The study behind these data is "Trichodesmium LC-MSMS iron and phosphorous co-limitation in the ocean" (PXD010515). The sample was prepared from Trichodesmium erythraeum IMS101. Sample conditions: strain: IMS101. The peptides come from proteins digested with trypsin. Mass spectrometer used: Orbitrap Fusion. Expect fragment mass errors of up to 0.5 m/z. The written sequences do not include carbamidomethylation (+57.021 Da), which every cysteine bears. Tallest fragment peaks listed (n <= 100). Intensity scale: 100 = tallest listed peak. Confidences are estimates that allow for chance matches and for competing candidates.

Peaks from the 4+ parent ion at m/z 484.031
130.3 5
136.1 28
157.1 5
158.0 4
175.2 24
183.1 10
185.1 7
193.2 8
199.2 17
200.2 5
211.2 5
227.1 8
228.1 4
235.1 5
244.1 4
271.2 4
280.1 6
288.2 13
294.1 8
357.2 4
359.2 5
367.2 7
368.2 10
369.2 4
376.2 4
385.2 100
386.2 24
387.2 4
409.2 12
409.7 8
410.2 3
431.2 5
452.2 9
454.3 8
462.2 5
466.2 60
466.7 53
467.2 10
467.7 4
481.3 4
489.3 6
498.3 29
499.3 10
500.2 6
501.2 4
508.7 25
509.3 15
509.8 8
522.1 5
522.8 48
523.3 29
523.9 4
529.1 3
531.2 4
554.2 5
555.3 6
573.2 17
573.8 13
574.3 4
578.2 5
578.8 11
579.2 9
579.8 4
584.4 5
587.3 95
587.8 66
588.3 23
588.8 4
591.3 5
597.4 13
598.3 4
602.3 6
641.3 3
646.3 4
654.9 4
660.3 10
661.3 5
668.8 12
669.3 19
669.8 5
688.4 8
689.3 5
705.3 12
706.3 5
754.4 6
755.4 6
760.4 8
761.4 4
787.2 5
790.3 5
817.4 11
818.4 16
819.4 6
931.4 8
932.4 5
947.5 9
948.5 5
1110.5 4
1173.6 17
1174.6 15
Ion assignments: 136.1 imm(Y); 157.1 y1-H2O; 175.2 y1; 193.2 y3++; 199.2 a2; 227.1 b2; 271.2 y2-NH3; 288.2 y2; 367.2 y3-H2O; 368.2 y3-NH3; 385.2 y3; 386.2 y3 13C; 409.2 b7++; 454.3 b4; 466.2 b8++; 481.3 y4-NH3; 498.3 y4; 499.3 y4 13C; 522.8 b9++; 578.8 b10-NH3++ or b10-H2O++; 587.3 b10++; 597.4 y5; 598.3 y5 13C; 669.3 b11++; 688.4 b6; 760.4 y6; 761.4 y6 13C; 817.4 b7; 818.4 y13++; 931.4 b8; 932.4 b8 13C; 1173.6 b10; 1174.6 b10 13C
Likeliest peptide: IIARPHENLEYVLPIR (0.99)
Mods: none
Calculated monoisotopic mass: 1932.0945 Da
Bond coverage: 13 of 15
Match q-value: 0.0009
Protein: Carboxysome shell protein CcmK (ccmK, Q10XY1)
Location: 77-92
Protein's organism: Trichodesmium erythraeum
Observed mass: 1932.095 Da
Stretches of unproven order: P5-H6